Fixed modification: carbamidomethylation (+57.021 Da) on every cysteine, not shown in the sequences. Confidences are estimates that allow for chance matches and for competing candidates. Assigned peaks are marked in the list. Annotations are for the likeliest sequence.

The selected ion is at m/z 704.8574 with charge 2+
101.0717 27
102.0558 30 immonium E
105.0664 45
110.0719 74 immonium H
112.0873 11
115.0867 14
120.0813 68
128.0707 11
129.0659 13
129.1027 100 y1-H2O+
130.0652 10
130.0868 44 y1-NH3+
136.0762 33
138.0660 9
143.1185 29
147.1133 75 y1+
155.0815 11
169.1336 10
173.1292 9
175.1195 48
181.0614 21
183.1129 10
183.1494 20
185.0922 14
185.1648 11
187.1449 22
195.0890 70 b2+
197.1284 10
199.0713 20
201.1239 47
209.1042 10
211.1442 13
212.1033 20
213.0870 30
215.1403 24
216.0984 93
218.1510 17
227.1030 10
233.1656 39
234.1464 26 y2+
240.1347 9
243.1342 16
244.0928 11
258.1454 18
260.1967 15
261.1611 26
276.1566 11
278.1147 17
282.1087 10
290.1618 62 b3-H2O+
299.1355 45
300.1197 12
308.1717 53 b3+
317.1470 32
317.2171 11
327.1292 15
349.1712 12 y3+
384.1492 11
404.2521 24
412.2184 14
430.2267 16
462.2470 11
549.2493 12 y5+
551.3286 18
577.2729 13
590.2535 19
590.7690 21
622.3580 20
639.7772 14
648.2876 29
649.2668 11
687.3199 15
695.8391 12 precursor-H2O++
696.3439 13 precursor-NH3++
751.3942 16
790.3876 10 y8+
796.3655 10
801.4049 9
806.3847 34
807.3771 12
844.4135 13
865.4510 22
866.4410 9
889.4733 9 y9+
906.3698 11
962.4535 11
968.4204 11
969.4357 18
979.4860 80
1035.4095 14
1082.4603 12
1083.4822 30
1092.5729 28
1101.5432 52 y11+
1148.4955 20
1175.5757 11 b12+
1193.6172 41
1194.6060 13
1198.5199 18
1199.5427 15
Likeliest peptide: HGLPDVGLAAEDSK, probability 0.95
PTMs: none; Molecular formula: C60H97N17O22; Theoretical neutral mass: 1407.6994 Da; Error: +0.6 ppm; Explained intensity: 28%; Cleavages seen: 8 of 13; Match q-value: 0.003; From protein: SH3 domain-binding protein 2 (SH3BP2, P78314); Organism: Homo sapiens; Stretches of unproven order: H1-G2, P4-D5, G7-A9, A10-E11
Likely interfering peptide: SQTINNEAFSGIK [z=2] - 216.0984 b2+, 260.1967 y2+, 317.1470 b3+, 317.2171 y3+, 404.2521 y4+, 622.3580 y6+, 979.4860 y9+, 1092.5729 y10+, 1193.6172 y11+

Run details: The sample originates from Homo sapiens. Conditions of this sample: time: 7 h; method: label-free. The protein sample was treated with trypsin for digestion. Peptide fragmentation: HCD.